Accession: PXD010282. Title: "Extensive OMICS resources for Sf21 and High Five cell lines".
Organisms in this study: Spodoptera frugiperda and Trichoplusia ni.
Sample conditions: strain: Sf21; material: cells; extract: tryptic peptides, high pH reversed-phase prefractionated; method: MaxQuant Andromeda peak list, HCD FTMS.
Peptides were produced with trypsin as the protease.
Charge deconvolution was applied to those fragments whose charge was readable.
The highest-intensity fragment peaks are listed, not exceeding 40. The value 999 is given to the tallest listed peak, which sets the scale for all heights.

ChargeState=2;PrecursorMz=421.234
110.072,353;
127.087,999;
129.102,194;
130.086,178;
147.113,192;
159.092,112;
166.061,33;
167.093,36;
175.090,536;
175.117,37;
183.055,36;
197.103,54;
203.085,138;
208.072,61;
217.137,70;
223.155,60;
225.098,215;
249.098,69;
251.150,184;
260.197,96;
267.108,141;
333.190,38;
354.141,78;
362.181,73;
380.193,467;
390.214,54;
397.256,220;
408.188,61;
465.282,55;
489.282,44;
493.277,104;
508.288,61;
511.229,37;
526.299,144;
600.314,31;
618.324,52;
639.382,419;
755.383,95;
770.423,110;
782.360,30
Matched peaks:
* 147.113 = y1
* 260.197 = y2
* 397.256 = y3
* 526.299 = y4
* 639.382 = y5
* 770.423 = y6
* 203.085 = b2
* 129.102 = y1-H2O
* 130.086 = y1-NH3
* 508.288 = y4-H2O
* 175.090 = a2
* 223.155 = internal-HL-CO
* 249.098 = internal-EH-H2O
* 251.150 = internal-HL
* 267.108 = internal-EH
* 362.181 = internal-LEH-H2O
* 380.193 = internal-LEH
* 493.277 = internal-LEHL
* 110.072 = H immonium
Shortlist:
1) AMLEHLK (0.99)
PTMs: none | Elemental formula: C37H64N10O10S | Intensity explained: 63% | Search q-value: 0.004 | Measured neutral mass: 840.453 Da | Stretches of unproven order: none